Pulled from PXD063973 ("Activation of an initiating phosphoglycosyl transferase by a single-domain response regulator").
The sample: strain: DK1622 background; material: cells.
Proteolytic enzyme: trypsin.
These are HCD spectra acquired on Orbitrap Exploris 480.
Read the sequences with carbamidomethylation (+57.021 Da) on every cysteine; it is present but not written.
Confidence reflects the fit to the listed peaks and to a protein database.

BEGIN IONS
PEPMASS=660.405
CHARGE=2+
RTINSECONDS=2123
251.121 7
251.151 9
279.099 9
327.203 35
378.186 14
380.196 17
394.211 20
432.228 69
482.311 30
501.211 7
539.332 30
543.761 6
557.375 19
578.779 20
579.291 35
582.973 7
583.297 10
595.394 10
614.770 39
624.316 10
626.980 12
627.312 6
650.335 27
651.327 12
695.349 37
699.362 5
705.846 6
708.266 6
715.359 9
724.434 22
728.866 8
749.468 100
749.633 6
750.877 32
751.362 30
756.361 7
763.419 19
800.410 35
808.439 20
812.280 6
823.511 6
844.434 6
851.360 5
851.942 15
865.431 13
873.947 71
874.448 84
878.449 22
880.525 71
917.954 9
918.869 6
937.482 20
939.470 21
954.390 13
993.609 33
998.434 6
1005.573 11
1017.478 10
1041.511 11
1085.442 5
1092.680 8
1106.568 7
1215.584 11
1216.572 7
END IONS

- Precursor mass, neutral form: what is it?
  1318.795 Da, which is the difference m/z − 1.00728 multiplied by 2.

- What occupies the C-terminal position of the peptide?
  R, arginine.

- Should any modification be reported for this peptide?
  No.

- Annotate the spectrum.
  482.31: y4
595.39: y5 +L
724.43: y6 +E
823.51: y7 +V
880.53: y8 +G
993.61: y9 +I
1092.68: y10 +V
327.20: b3 +LNV

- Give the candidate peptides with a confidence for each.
  LNVIGVELPPLR - 0.99

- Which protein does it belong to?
  Sigma-54 dependent DNA-binding response regulator (MXAN_0937, Q1DDS5), residues 304 to 315.